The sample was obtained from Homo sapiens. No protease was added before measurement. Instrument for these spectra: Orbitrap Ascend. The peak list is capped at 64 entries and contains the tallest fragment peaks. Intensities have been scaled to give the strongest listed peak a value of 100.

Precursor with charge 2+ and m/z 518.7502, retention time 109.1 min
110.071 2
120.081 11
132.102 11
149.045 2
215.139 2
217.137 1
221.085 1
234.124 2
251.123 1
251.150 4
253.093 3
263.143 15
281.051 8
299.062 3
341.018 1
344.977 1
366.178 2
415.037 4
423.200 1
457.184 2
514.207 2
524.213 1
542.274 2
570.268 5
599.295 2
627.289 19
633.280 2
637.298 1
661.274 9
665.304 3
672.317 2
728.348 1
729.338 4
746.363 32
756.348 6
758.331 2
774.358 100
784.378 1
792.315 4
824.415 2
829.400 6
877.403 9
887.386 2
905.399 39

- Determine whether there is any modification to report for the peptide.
  No modifications to list.

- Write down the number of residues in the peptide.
  The peptide is 9 residues long.

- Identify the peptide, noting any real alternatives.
  IHDGFGFML (confidence 0.99)

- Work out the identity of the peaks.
  b7+ (774.358) | b8+ (905.399) | a7+ (746.363) | b6+ (627.289) | y2+ (263.143) | y1+ (132.102) | imm. F (120.081) | a8+ (877.403) | b7-H2O+ (756.348) | b5+ (570.268) | b2+ (251.150) | int(HD) (253.093) | imm. H (110.071) | b3+ (366.178) | int(HDGF) (457.184) | a6+ (599.295) | a5+ (542.274) | b8-H2O+ (887.386) | b4+ (423.200)